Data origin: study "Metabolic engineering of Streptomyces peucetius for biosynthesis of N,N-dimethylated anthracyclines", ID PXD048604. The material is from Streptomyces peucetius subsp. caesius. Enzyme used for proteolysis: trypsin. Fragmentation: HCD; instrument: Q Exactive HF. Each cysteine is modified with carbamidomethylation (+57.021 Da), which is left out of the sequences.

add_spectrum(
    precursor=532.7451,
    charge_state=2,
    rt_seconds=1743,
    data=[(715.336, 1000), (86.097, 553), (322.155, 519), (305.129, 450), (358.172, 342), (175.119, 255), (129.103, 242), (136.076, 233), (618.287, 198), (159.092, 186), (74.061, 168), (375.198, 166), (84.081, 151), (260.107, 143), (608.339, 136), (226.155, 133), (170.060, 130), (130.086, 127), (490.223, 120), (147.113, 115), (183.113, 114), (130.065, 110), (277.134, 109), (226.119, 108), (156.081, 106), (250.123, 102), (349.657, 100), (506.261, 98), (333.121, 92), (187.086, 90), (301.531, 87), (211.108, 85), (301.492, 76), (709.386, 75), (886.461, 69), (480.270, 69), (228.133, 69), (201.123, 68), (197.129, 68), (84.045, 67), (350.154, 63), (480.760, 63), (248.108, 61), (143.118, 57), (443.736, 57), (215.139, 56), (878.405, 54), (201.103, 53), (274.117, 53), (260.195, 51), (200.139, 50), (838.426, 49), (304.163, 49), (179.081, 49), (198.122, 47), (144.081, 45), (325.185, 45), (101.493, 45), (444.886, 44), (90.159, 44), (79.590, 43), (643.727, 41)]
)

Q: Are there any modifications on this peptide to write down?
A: Modifications to report: none.

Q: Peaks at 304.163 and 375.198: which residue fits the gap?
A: The two peaks differ by 71.035; this matches alanine (A), residue mass 71.037.

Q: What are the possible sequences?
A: WYPQDAER [99%]

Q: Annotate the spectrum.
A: 715.34 y(6), 322.16 a(2), 358.17 y(6)²⁺, 175.12 y(1), 136.08 Imm-Y, 618.29 y(5), 159.09 Imm-W, 375.20 y(3), 490.22 y(4), 349.66 y(6)-NH3²⁺, 84.05 Imm-E-H2O, 350.15 b(2), 878.41 y(7), 304.16 y(2)

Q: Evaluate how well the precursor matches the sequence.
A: Calc. m/z 532.7434, error +3.1 ppm.